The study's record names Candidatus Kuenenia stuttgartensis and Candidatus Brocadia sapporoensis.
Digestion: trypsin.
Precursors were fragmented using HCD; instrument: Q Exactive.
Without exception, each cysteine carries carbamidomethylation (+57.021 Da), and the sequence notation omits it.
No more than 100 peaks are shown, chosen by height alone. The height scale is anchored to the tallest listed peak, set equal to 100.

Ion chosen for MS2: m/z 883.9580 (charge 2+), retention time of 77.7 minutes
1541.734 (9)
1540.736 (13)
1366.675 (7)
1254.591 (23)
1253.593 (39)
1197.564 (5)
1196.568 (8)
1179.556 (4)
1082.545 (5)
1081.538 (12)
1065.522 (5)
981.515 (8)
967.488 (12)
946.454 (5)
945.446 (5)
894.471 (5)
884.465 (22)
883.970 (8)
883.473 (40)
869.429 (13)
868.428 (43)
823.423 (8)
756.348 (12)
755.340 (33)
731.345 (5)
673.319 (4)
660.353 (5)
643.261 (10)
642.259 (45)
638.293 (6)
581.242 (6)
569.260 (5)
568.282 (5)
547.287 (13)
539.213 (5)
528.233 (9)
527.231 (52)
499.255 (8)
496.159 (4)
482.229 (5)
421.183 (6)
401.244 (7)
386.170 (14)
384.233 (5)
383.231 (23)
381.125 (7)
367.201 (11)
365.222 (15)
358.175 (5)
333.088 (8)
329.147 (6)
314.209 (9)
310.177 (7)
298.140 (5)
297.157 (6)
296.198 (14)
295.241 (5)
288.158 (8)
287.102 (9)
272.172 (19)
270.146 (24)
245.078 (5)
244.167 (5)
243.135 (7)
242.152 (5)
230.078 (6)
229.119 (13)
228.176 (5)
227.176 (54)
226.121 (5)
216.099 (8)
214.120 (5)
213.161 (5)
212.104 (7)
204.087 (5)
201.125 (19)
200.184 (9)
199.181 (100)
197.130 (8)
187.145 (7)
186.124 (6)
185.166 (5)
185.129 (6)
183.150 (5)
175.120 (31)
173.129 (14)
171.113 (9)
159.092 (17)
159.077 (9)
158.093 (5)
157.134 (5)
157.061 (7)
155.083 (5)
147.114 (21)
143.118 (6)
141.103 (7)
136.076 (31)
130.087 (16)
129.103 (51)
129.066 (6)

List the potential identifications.
- IISSIGDNVIIDCGYK - 99%

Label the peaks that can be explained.
ion	m/z
y1-H2O	129.103
y1-NH3	130.087
immonium Y	136.076
int(IG-CO)	143.118
y1	147.114
int(IG)	171.113
int(IS-CO)	173.129
int(VI-CO)	185.166
int(NV-CO)	186.124
a2	199.181
a2 iso1	200.184
int(IS)	201.125
int(VI)	213.161
int(NV)	214.120
b2	227.176
int(ID)	229.119
int(DN)	230.078
int(ISS-H2O)	270.146
int(GDN)	287.102
int(ISS)	288.158
b3-H2O	296.198
y2	310.177
b3	314.209
int(DNV)	329.147
int(DCG)	333.088
y3	367.201
int(CGY)	381.125
b4-H2O	383.231
b4-H2O iso1	384.233
int(GDNV)	386.170
b4	401.244
y4	527.231
y4 iso1	528.233
y5	642.259
y5 iso1	643.261
y6	755.340
y6 iso1	756.348
y7	868.428
y7 iso1	869.429
y8	967.488
y9	1081.538
y9 iso1	1082.545
y10	1196.568
y10 iso1	1197.564
y11	1253.593
y11 iso1	1254.591
y12	1366.675
y14	1540.736
y14 iso1	1541.734

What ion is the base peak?
m/z 199.181 corresponds to a2, i.e. the first 2 residues (II), charge 1+, minus CO.

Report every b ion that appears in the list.
b2, b3 and b4.

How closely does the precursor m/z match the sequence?
Using the theoretical m/z of 883.9533, one obtains an error of +5.3 ppm.

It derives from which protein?
30S ribosomal protein S1 (rpsA, Q1PZV8, Kuenenia stuttgartiensis), residues 59 to 74; the same sequence is also encoded elsewhere (other genes: 1).